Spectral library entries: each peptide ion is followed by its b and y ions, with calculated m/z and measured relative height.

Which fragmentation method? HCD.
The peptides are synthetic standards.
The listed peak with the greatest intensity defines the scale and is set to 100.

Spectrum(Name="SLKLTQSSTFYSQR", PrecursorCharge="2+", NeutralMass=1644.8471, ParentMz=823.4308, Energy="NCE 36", ions=[
    (1317.643, 45, "y11"),
    (1204.559, 100, "y10"),
    (1103.512, 41, "y9"),
    (975.453, 58, "y8"),
    (888.421, 25, "y7"),
    (801.389, 13, "y6"),
    (723.373, 16, "y12^2"),
    (700.341, 7, "y5"),
    (553.273, 7, "y4"),
    (543.350, 5, "b5"),
    (442.302, 35, "b4"),
    (390.210, 12, "y3"),
    (303.178, 6, "y2"),
    (201.123, 12, "b2"),
    (175.119, 32, "y1")
])

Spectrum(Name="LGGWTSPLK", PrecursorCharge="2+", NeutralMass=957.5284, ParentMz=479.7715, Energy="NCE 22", ions=[
    (845.452, 100, "y8"),
    (812.430, 5, "b8"),
    (788.430, 74, "y7"),
    (731.409, 15, "y6"),
    (602.293, 2, "b6"),
    (545.329, 47, "y5"),
    (515.261, 4, "b5"),
    (444.282, 17, "y4"),
    (423.229, 3, "y8^2"),
    (414.214, 12, "b4"),
    (394.719, 8, "y7^2"),
    (366.208, 2, "y6^2"),
    (357.250, 10, "y3"),
    (260.197, 1, "y2"),
    (228.134, 12, "b3"),
    (171.113, 40, "b2"),
    (147.113, 8, "y1")
])

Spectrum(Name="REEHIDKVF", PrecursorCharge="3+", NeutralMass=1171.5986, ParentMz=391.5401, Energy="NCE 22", ions=[
    (908.458, 1, "b7"),
    (780.363, 9, "b6"),
    (665.337, 7, "b5"),
    (621.361, 17, "y5"),
    (552.253, 44, "b4"),
    (508.277, 26, "y4"),
    (504.267, 100, "b8^2"),
    (454.733, 77, "b7^2"),
    (444.235, 10, "y7^2"),
    (415.194, 23, "b3"),
    (393.250, 4, "y3"),
    (390.685, 19, "b6^2"),
    (379.713, 6, "y6^2"),
    (333.172, 8, "b5^2"),
    (311.184, 9, "y5^2"),
    (286.151, 12, "b2"),
    (276.630, 47, "b4^2"),
    (265.155, 6, "y2"),
    (166.086, 67, "y1")
])

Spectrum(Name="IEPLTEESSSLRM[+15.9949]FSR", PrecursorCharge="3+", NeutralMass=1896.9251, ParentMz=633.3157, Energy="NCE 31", ions=[
    (892.928, 4, "y15^2"),
    (828.406, 96, "y14^2"),
    (779.880, 34, "y13^2"),
    (723.338, 100, "y12^2"),
    (672.814, 22, "y11^2"),
    (608.293, 17, "y10^2"),
    (556.255, 2, "y4"),
    (543.772, 10, "y9^2"),
    (500.256, 1, "y8^2"),
    (409.219, 1, "y3"),
    (340.187, 2, "b3"),
    (262.151, 1, "y2"),
    (243.134, 33, "b2"),
    (175.119, 6, "y1")
])

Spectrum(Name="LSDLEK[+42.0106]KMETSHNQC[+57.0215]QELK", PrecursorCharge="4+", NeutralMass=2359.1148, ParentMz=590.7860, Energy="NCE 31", ions=[
    (966.451, 11, "y15^2"),
    (919.430, 14, "y7"),
    (901.930, 14, "y14^2"),
    (816.877, 18, "y13^2"),
    (805.387, 7, "y6"),
    (752.830, 20, "y12^2"),
    (749.684, 100, "y18^3"),
    (720.674, 45, "y17^3"),
    (687.309, 9, "y11^2"),
    (682.331, 20, "y16^3"),
    (677.329, 3, "y5"),
    (644.637, 8, "y15^3"),
    (622.788, 4, "y10^2"),
    (601.622, 13, "y14^3"),
    (572.264, 3, "y9^2"),
    (528.748, 10, "y8^2"),
    (316.150, 4, "b3"),
    (260.197, 12, "y2"),
    (201.123, 23, "b2"),
    (147.113, 17, "y1")
])

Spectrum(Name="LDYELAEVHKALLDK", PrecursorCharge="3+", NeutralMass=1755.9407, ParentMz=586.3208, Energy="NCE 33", ions=[
    (1382.731, 4, "b12"),
    (1365.774, 5, "y12"),
    (1236.731, 16, "y11"),
    (1123.647, 33, "y10"),
    (1052.610, 28, "y9"),
    (923.567, 29, "y8"),
    (824.499, 50, "y7"),
    (822.436, 66, "y14^2"),
    (764.922, 80, "y13^2"),
    (705.345, 3, "b6"),
    (691.869, 7, "b12^2"),
    (687.440, 26, "y6"),
    (683.390, 66, "y12^2"),
    (635.327, 3, "b11^2"),
    (618.869, 100, "y11^2"),
    (562.327, 52, "y10^2"),
    (559.345, 27, "y5"),
    (526.809, 13, "y9^2"),
    (521.224, 10, "b4"),
    (488.308, 13, "y4"),
    (462.287, 13, "y8^2"),
    (412.753, 13, "y7^2"),
    (392.182, 10, "b3"),
    (375.224, 20, "y3"),
    (262.140, 37, "y2"),
    (229.118, 66, "b2"),
    (147.113, 29, "y1")
])

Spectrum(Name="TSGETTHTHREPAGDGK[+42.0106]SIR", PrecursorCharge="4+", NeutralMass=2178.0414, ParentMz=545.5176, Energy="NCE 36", ions=[
    (1071.543, 8, "y10"),
    (967.477, 2, "y17^2"),
    (942.500, 34, "y9"),
    (902.956, 28, "y16^2"),
    (852.432, 33, "y15^2"),
    (845.448, 9, "y8"),
    (801.908, 62, "y14^2"),
    (774.410, 24, "y7"),
    (733.379, 93, "y13^2"),
    (717.389, 8, "y6"),
    (714.305, 5, "b7"),
    (693.339, 78, "y19^3"),
    (682.855, 66, "y12^2"),
    (664.328, 100, "y18^3"),
    (645.321, 8, "y17^3"),
    (614.326, 26, "y11^2"),
    (602.362, 39, "y5"),
    (568.624, 16, "y15^3"),
    (554.760, 2, "b10^2"),
    (545.341, 4, "y4"),
    (536.275, 2, "y10^2"),
    (534.941, 21, "y14^3"),
    (471.754, 8, "y9^2"),
    (375.235, 31, "y3"),
    (375.151, 4, "b4"),
    (301.685, 1, "y5^2"),
    (288.203, 6, "y2"),
    (273.174, 1, "y4^2"),
    (246.108, 2, "b3"),
    (189.087, 30, "b2"),
    (175.119, 19, "y1")
])